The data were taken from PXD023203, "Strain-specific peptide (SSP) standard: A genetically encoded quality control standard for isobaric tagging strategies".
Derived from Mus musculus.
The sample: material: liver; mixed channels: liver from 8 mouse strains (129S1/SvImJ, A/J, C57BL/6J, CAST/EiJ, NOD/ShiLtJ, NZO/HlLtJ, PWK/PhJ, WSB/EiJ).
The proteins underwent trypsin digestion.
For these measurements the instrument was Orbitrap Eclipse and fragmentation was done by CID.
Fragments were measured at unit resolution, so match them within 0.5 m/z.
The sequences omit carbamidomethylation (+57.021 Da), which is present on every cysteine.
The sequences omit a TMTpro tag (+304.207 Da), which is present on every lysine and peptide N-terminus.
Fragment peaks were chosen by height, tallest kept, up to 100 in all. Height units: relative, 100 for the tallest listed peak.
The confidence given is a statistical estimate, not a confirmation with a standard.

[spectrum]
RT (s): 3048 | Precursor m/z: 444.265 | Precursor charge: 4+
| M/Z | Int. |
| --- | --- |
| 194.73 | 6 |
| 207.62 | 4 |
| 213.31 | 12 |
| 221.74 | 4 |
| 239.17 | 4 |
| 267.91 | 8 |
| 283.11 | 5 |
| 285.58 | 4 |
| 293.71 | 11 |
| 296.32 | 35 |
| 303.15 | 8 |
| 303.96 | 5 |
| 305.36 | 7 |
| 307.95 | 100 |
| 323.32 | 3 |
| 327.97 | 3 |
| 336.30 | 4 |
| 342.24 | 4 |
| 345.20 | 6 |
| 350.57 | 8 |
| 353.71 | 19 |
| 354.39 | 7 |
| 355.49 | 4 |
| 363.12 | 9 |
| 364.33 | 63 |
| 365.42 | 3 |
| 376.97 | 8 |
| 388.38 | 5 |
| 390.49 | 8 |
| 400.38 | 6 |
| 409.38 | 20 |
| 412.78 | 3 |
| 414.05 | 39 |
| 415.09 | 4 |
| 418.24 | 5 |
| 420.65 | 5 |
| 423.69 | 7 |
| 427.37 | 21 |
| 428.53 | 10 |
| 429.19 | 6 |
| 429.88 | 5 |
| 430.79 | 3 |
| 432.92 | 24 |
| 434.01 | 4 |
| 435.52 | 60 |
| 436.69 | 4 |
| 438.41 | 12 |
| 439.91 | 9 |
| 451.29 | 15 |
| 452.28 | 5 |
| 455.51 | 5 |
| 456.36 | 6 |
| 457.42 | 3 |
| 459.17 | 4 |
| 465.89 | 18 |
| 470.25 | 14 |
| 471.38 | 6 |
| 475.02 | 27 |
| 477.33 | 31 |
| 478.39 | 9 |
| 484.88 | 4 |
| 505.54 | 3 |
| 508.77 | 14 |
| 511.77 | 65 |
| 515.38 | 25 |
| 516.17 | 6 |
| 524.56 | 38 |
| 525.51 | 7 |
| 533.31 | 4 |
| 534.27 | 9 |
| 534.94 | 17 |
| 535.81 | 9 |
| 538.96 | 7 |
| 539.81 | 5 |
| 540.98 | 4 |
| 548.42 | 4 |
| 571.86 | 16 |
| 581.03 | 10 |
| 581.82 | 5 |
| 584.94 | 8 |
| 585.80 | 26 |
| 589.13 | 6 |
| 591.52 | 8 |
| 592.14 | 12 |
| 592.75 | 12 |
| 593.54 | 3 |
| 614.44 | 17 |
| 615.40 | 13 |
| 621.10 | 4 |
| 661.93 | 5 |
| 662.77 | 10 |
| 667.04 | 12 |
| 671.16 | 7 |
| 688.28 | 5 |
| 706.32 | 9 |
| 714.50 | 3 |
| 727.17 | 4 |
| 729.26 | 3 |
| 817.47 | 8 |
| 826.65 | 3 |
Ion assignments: y1 +K 451.29, y2 +T[-18.0106] 534.27, y3 +G 591.52, y3(2+) 296.32, y4 +D 706.32, y4(2+) 353.71, y6(2+) +LE 475.02, y7(2+) +V 524.56, y8(2+) +I 581.03, b2 +TA 477.33, b3 +H 614.44, b3(2+) 307.95, b4(2+) +I 364.33, b5 +V 826.65, b5(2+) 414.05, b6(2+) +L 470.25, b7(2+) +E 534.94, b8(2+) +D 592.75, b10(2+) +GT[-18.0106] 662.77, p-H2O(4+) 439.91, y1 iso1 452.28, b2 iso1 478.39
Match: TAHIVLEDGT[-18.0106]K 90%
Modifications: dehydration on T10; Theoretical neutral mass: 1773.0282 Da; Explained intensity: 42%; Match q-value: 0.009; Protein match: Carbamoyl-phosphate synthase [ammonia], mitochondrial (Cps1, Q8C196); Protein positions: 45-55; Observed mass: 1773.031 Da; Residues whose order the peaks leave open: T1-A2